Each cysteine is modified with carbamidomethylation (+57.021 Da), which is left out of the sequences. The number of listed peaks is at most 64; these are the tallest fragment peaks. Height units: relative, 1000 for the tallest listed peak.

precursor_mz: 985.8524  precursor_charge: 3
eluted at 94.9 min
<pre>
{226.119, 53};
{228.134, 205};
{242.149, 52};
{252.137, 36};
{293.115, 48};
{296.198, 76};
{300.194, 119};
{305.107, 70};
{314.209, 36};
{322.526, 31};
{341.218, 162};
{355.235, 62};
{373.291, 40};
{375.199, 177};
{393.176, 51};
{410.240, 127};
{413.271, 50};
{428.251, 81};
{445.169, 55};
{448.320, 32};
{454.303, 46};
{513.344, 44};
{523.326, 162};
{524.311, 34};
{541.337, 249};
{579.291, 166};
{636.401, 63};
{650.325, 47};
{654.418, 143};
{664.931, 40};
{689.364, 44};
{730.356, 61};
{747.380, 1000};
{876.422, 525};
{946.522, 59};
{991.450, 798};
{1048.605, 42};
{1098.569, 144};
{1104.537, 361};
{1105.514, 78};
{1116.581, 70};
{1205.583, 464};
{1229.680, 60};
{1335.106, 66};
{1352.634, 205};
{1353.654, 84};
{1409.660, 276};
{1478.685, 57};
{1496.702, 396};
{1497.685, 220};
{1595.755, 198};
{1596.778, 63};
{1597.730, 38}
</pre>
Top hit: SIVQLLYETSLLVSGFTIDEPAGFAER (secure, 99%)
Elemental formula: C135H211N31O43
Calculated mass: 2954.5277 Da
Error: +2.6 ppm
Bond coverage: 17 of 26
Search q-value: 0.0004
Protein match: Histidine kinase/HSP90-like ATPase domain-containing protein (SMACR_04445, A0A8S8ZWW4)
Protein's organism: Sordaria macrospora
Precursor neutral mass: 2954.535 Da
Residues whose order the peaks leave open: S1-V3, Y7-E8, T9-L12, G23-F24, A25-R27
Assigned peaks:
375.199	y3
579.291	y5
650.325	y6
747.380	y7
876.422	y8
991.450	y9
1104.537	y10
1205.583	y11
1352.634	y12
1409.660	y13
1496.702	y14
1595.755	y15
300.194	b3
428.251	b4
541.337	b5
654.418	b6
946.522	b8
730.356	y7-NH3
1478.685	y14-H2O
410.240	b4-H2O
523.326	b5-H2O
524.311	b5-NH3
636.401	b6-H2O
1116.581	b10-H2O
1229.680	b11-H2O
226.119	PAG internal
228.134	VQ internal
242.149	QL internal
293.115	YE internal
296.198	SLL-H2O internal
314.209	SLL internal
341.218	IVQ internal
355.235	QLL internal
393.176	SGFT internal
454.303	IVQL internal

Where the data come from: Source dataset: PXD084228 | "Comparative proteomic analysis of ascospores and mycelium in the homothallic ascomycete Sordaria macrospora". The sample is from Sordaria macrospora. Conditions of this sample: genotype: wild type; medium: SWG medium. Digest: trypsin. These are HCD spectra acquired on Q Exactive HF.